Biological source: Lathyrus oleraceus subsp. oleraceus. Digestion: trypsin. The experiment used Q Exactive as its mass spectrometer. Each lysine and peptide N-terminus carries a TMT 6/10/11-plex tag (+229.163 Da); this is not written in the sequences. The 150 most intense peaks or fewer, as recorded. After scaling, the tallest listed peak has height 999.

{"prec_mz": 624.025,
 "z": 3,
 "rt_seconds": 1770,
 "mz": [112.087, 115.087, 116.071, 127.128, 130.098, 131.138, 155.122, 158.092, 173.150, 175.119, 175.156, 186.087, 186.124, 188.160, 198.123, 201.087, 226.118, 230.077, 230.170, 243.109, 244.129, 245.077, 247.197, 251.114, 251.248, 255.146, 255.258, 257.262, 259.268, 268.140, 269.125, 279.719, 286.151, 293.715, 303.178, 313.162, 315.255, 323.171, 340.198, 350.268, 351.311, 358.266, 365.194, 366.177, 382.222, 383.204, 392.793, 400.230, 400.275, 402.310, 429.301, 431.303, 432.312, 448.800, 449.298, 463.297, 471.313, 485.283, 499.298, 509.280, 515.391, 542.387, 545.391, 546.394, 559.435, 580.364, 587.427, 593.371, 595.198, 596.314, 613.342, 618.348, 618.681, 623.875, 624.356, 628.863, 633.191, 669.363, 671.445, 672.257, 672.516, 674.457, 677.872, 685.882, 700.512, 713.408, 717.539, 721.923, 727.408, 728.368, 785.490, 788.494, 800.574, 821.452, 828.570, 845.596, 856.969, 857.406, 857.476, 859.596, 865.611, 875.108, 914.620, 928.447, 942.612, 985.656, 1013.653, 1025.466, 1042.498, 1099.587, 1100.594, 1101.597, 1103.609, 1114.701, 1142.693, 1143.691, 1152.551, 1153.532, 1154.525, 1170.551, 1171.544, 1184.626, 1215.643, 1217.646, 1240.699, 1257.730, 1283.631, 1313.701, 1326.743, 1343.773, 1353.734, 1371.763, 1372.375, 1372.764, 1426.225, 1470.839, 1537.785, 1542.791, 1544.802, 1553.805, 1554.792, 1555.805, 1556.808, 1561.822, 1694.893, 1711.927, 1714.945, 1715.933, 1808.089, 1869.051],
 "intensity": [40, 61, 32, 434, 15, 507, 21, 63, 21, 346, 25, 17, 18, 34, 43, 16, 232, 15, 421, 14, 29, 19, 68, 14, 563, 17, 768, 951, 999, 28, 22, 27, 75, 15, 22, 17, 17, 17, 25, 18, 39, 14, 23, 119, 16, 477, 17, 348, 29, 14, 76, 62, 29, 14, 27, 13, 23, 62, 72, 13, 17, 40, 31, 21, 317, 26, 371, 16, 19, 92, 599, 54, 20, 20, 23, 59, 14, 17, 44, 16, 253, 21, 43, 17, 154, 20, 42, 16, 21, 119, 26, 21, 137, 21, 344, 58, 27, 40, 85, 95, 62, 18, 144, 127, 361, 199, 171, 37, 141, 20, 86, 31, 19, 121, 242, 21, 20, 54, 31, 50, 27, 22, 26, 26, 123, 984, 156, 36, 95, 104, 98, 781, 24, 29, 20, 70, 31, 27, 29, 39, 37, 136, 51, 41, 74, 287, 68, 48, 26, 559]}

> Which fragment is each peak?
175.119 -> y_1, 303.178 -> y_2, 400.230 -> y_3, 499.298 -> y_4, 613.342 -> y_5, 728.368 -> y_6, 857.406 -> y_7, 928.447 -> y_8, 1042.498 -> y_9, 1170.551 -> y_10, 1283.631 -> y_11, 587.427 -> b_1, 700.512 -> b_2, 828.570 -> b_3, 942.612 -> b_4, 1013.653 -> b_5, 1142.693 -> b_6, 1257.730 -> b_7, 1371.763 -> b_8, 1470.839 -> b_9, 158.092 -> y_1-NH3, 286.151 -> y_2-NH3, 382.222 -> y_3-H2O, 383.204 -> y_3-NH3, 596.314 -> y_5-NH3, 1025.466 -> y_9-NH3, 1153.532 -> y_10-NH3, 463.297 -> b_4-NH3++, 1240.699 -> b_7-NH3, 677.872 -> b_8-NH3++, 727.408 -> b_9-NH3++, 559.435 -> a_1, 672.516 -> a_2, 800.574 -> a_3, 914.620 -> a_4, 985.656 -> a_5, 1114.701 -> a_6, 1343.773 -> a_8, 618.348 -> prec-NH3+++, 186.087 -> internal-NA, 198.123 -> internal-PQ-CO, 201.087 -> internal-AE, 226.118 -> internal-PQ, 230.077 -> internal-DN, 243.109 -> internal-QN, 245.077 -> internal-ED, 112.087 -> Imm-R-NH3, 230.170 -> tag ion, 127.128 -> reporter, 131.138 -> reporter, 618.681 -> prec-NH3+++ 13C, 1143.691 -> b_6 13C, 1171.544 -> y_10 13C, 1372.764 -> b_8 13C

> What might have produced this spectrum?
KIQNAEDNVPQR
Confidence in the match: high, 99%
Other candidates: n/a

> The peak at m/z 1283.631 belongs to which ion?
The peak at m/z 1283.631 comes from y_11, that is, the last 11 residues (IQNAEDNVPQR), charge 1+.

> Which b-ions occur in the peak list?
b1, b2, b3, b4, b5, b6, b7, b8 and b9.

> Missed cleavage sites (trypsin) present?
The number of missed sites is 1: after K1.

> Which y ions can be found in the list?
y1, y2, y3, y4, y5, y6, y7, y8, y9, y10 and y11.